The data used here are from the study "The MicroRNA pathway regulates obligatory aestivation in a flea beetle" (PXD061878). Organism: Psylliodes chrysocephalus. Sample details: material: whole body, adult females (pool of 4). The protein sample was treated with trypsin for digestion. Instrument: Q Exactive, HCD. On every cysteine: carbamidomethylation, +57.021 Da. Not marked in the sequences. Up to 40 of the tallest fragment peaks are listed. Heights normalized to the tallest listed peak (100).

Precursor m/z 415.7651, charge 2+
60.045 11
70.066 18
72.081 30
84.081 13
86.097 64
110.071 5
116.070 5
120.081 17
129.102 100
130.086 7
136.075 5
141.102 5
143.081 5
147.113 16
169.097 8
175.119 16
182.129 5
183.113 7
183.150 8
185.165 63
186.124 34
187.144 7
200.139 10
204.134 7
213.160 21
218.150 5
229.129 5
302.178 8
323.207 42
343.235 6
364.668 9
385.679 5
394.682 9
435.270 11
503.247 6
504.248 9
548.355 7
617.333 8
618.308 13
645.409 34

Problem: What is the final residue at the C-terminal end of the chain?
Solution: Arginine (R).

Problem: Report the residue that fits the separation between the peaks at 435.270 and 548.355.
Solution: A residue mass of 113.084, that of leucine or isoleucine (L/I), matches the observed gap of 113.085.

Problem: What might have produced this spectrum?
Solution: GKPLFIR
Estimated confidence: highly likely
Alternatives: none

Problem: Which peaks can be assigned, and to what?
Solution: 70.066: imm P; 84.081: imm K-17; 86.097: imm L/I; 120.081: imm F; 169.097: b2-17; 175.119: y1; 186.124: b2; 323.207: y5^2; 435.270: y3; 548.355: y4; 645.409: y5